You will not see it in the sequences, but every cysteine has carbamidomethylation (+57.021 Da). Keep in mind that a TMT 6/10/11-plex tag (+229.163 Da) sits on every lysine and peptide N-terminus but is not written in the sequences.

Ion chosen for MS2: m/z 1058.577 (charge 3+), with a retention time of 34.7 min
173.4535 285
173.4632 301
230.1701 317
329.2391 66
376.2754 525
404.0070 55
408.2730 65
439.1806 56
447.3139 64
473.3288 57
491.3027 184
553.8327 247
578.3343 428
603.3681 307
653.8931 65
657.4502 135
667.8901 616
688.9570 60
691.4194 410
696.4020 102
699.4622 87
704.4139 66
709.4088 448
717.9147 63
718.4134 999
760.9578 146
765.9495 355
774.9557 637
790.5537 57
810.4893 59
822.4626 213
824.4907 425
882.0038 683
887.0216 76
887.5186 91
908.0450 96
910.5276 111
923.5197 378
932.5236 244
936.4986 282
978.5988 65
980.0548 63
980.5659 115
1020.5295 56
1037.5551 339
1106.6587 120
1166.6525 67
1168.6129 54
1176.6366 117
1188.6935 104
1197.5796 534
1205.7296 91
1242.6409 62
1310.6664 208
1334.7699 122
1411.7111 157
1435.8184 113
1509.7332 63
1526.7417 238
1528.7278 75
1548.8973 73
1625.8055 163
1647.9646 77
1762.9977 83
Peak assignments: 376.2754 -> y1, 491.3027 -> y2, 578.3343 -> y3, 691.4194 -> y4, 822.4626 -> y5, 936.4986 -> y6, 1037.5551 -> y7, 1197.5796 -> y8, 1310.6664 -> y9, 1411.7111 -> y10, 1526.7417 -> y11, 1625.8055 -> y12, 329.2391 -> b1, 408.2730 -> b3^2+, 978.5988 -> b4, 1106.6587 -> b5, 553.8327 -> b5^2+, 1205.7296 -> b6, 603.3681 -> b6^2+, 1334.7699 -> b7, 667.8901 -> b7^2+, 1435.8184 -> b8, 718.4134 -> b8^2+, 1548.8973 -> b9, 774.9557 -> b9^2+, 1647.9646 -> b10, 824.4907 -> b10^2+, 1762.9977 -> b11, 882.0038 -> b11^2+, 932.5236 -> b12^2+, 1176.6366 -> b16^2+, 1020.5295 -> y7-NH3, 1188.6935 -> b6-NH3, 709.4088 -> b8-H2O^2+, 765.9495 -> b9-H2O^2+, 923.5197 -> b12-H2O^2+, 980.0548 -> b13-H2O^2+, 230.1701 -> intact tag
Proposed peptides:
1) VKEYQVETIVDTLCTNMLSDK [0.99]
Explained intensity: 81%
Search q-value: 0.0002
Taxon: Homo sapiens
Residues whose order the peaks leave open: K2-E3

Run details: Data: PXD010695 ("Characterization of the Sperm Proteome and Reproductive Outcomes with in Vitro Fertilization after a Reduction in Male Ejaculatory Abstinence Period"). Source organism: Homo sapiens. The sample: material: sperm from semen; clinical group: normal. Protein digestion was performed with trypsin. Note that the data were acquired on Orbitrap Fusion with HCD fragmentation.